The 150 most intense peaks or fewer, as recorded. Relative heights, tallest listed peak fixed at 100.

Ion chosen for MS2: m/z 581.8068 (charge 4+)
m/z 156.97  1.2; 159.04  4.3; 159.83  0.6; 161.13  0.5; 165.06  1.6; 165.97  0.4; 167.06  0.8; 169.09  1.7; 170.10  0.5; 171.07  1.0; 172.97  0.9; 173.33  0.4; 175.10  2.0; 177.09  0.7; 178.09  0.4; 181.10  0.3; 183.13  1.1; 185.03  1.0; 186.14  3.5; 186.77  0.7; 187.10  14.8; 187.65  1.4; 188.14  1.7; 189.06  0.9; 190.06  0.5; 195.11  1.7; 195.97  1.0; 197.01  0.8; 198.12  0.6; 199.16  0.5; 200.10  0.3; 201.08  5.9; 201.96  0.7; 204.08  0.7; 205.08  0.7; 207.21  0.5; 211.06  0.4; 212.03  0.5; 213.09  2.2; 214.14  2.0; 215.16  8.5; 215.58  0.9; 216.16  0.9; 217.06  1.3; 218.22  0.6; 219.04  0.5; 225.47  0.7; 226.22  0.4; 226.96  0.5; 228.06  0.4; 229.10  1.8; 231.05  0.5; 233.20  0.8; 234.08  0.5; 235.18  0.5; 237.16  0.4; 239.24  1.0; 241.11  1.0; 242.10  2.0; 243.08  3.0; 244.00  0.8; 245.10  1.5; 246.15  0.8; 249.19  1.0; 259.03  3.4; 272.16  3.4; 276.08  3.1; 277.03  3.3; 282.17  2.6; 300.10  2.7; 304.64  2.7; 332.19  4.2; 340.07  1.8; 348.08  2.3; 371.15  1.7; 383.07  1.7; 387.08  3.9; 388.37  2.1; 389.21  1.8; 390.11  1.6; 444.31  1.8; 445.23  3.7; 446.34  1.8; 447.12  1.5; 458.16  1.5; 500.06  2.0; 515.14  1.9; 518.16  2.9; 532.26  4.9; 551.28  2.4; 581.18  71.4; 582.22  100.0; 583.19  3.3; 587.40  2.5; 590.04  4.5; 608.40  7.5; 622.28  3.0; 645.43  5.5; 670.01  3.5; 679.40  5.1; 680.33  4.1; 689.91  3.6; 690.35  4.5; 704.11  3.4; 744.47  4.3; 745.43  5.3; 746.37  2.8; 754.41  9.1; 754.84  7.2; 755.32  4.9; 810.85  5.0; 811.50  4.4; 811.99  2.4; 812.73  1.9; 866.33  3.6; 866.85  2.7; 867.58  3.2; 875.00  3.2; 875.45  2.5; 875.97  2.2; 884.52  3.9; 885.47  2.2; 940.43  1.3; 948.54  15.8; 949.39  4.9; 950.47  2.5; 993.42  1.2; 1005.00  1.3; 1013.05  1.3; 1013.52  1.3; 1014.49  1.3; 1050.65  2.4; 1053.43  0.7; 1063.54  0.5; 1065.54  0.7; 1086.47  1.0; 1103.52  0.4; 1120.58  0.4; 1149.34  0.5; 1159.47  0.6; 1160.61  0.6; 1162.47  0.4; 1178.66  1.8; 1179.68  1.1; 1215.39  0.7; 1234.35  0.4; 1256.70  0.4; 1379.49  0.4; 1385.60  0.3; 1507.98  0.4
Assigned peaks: 204.08 = y1+, 332.19 = y2+, 445.23 = y3+, 608.40 = y4+, 679.40 = y5+, 1050.65 = y8+, 1178.66 = y9+, 590.04 = y9++, 690.35 = y11++, 1507.98 = y12+, 754.41 = y12++, 810.85 = y13++, 875.00 = y14++, 948.54 = y15++, 1013.05 = y16++, 187.10 = b2+, 300.10 = b3+, 215.16 = b4++, 704.11 = b6+, 940.43 = b16++, 186.14 = y1-H2O+, 169.09 = b2-H2O+, 282.17 = b3-H2O+, 159.04 = a2+, 272.16 = a3+, 1179.68 = y9+ 13C
Match: ADLEM[Oxidation]QIESLKEELAYLKK[Carbamidomethyl] (prob. 50%); else ADLEM[Oxidation]QIESLKEELAYLK[Carbamidomethyl]K (prob. 25%)
The doubt is over which residue is modified.
Observed mass: 2323.198 Da

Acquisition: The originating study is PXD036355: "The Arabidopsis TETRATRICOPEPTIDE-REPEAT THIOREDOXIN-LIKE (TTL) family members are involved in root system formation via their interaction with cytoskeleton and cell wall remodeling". The sample material stems from Arabidopsis thaliana. The sample: material: seedlings (2-week-old); extract: anti-GFP immunoprecipitate. The digesting enzyme was trypsin. Which instrument? Orbitrap Fusion. The fragment scans are low resolution (about ±0.5 m/z).